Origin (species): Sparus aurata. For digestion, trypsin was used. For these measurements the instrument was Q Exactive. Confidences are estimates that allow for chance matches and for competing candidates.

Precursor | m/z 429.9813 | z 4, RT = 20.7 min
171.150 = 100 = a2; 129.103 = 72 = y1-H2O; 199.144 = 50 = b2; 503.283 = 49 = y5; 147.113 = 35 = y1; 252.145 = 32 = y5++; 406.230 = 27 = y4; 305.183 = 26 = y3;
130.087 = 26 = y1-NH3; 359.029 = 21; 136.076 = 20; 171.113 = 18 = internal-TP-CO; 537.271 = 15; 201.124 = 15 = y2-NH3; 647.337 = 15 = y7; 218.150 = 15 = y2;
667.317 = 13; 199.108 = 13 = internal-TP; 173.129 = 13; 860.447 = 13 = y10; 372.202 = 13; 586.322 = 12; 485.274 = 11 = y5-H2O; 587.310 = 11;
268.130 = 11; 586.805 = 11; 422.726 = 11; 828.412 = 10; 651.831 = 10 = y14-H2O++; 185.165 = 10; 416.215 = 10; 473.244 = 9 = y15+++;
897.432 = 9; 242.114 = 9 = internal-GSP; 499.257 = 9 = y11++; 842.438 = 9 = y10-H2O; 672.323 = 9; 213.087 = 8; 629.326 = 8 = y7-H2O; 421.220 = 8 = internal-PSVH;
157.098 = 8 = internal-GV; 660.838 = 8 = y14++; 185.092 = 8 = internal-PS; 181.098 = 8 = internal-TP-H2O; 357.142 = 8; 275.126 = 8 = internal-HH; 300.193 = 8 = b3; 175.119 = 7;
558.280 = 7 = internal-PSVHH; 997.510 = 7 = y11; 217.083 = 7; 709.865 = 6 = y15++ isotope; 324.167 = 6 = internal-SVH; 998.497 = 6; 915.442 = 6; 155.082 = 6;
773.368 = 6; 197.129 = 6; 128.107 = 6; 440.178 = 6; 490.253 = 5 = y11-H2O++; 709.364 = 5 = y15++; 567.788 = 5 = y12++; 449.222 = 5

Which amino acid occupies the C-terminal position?
Lysine (K).

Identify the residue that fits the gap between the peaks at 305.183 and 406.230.
The difference is 101.047, which corresponds to threonine (T), residue mass 101.048.

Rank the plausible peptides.
  VVTPSVHHGGVGSPTSAK (prob. 99%)

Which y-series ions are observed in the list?
y1, y2, y3, y4, y5, y7, y10, y11, y12, y14 and y15.

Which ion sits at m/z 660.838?
The signal at m/z 660.838 corresponds to y14++, namely the last 14 residues (SVHHGGVGSPTSAK), charge 2+.

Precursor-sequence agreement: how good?
The theoretical value, m/z 429.9811, yields a relative error of +0.4 ppm.